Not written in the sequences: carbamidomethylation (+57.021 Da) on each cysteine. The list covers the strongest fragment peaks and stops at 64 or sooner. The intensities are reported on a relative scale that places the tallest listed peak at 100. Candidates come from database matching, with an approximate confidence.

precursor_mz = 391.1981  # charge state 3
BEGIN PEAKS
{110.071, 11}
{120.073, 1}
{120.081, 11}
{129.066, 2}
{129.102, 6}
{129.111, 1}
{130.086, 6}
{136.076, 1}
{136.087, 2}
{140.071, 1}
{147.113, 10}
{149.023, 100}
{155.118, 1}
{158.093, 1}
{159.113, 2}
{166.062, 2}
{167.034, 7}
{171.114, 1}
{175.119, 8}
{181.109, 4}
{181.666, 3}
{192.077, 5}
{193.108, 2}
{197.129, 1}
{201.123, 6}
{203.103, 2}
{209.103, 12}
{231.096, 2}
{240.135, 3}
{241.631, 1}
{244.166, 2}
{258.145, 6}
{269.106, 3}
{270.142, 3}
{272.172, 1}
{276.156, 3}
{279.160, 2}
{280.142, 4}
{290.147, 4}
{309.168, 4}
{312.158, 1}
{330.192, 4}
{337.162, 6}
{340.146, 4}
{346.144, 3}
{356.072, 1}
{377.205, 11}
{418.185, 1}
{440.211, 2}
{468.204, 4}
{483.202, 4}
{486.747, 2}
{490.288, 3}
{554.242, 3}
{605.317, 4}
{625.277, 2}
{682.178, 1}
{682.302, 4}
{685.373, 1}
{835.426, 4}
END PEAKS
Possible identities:
#1 GAAHMVDITEK 0.99
PTMs: none | Molecular formula: C49H82N14O17S | Theoretical neutral mass: 1170.5703 Da | Intensity explained: 33% | Cleavages seen: 9 of 10 | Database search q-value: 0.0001 | Source protein: Cyclic pyranopterin monophosphate synthase 2 (moaC2, P9WJR7) | Neutral mass: 1170.572 Da
Peak annotations: y1 = 147.113, y2 = 276.156, y3 = 377.205, y4 = 490.288, y5 = 605.317, y7 = 835.426, y8 2+ = 486.747, b2 = 129.066, b4 = 337.162, b5 = 468.204, b7 = 682.302, y1-H2O = 129.102, y1-NH3 = 130.086, y2-H2O = 258.145, a4 = 309.168, a5 = 440.211, internal-AAH = 280.142, internal-AHM = 340.146, internal-MVD = 346.144, internal-HMVD = 483.202, imm(H) = 110.071

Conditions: Sampled organism(s): Mycobacterium tuberculosis H37Rv. Proteins were proteolysed with trypsin. These spectra were measured on Orbitrap Eclipse.